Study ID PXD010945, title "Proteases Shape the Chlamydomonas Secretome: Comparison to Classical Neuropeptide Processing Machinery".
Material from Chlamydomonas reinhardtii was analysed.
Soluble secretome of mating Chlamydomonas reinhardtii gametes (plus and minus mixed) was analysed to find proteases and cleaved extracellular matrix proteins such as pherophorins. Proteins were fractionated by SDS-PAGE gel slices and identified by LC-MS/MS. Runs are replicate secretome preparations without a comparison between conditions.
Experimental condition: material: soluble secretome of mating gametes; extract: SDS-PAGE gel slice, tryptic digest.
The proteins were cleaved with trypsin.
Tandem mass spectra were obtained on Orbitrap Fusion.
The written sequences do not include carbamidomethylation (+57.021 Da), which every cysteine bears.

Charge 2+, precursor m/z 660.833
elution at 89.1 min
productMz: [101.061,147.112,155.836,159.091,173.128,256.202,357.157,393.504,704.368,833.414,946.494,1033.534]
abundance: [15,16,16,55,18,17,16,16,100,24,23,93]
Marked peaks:
y6+	704.368
y7+ +E	833.414
y8+ +I	946.494
y9+ +S	1033.534
b3-H2O+	357.157
immonium W	159.091
Peptide candidates:
- WTSIEPTPFSR (0.90)
Chemical formula: C61H89N15O18; Monoisotopic mass: 1319.6510 Da; Share of listed intensity explained: 76%; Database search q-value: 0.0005; Residues whose order the peaks leave open: W1-T2, P6-R11